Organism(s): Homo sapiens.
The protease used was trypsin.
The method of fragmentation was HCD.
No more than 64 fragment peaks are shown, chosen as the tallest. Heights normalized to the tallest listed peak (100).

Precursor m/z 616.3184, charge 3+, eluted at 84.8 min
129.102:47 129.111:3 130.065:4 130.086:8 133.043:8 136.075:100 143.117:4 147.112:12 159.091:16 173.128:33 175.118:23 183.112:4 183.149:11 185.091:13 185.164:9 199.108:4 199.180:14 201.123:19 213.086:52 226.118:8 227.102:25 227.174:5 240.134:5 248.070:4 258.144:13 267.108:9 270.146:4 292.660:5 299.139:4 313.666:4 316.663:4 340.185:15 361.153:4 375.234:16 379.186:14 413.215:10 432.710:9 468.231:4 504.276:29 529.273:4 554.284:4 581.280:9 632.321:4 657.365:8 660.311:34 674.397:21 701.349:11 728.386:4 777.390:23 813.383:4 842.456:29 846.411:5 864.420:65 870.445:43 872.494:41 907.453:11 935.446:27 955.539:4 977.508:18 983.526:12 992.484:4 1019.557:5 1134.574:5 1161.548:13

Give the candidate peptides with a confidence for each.
SGLRDMPLLSC(+57.02)LESLR
Conf.: 0.99

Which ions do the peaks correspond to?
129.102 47 ?
129.111 3 ?
130.065 4 ?
130.086 8 ?
133.043 8 imm C(cam)
136.075 100 ?
143.117 4 ?
147.112 12 ?
159.091 16 ?
173.128 33 ?
175.118 23 y1
183.112 4 ?
183.149 11 ?
185.091 13 ?
185.164 9 ?
199.108 4 ?
199.180 14 ?
201.123 19 ?
213.086 52 ?
226.118 8 ?
227.102 25 ?
227.174 5 ?
240.134 5 b3-H2O
248.070 4 ?
258.144 13 b3
267.108 9 ?
270.146 4 ?
292.660 5 ?
299.139 4 ?
313.666 4 ?
316.663 4 ?
340.185 15 ?
361.153 4 internal-LSC(+57.02)
375.234 16 y3
379.186 14 b7²⁺
413.215 10 ?
432.710 9 y7²⁺
468.231 4 ?
504.276 29 y4
529.273 4 b5
554.284 4 ?
581.280 9 ?
632.321 4 ?
657.365 8 ?
660.311 34 b6
674.397 21 ?
701.349 11 ?
728.386 4 ?
777.390 23 y6
813.383 4 ?
842.456 29 a8
846.411 5 y7-H2O
864.420 65 y7
870.445 43 b8
872.494 41 ?
907.453 11 ?
935.446 27 ?
955.539 4 a9
977.508 18 y8
983.526 12 b9
992.484 4 ?
1019.557 5 ?
1134.574 5 ?
1161.548 13 ?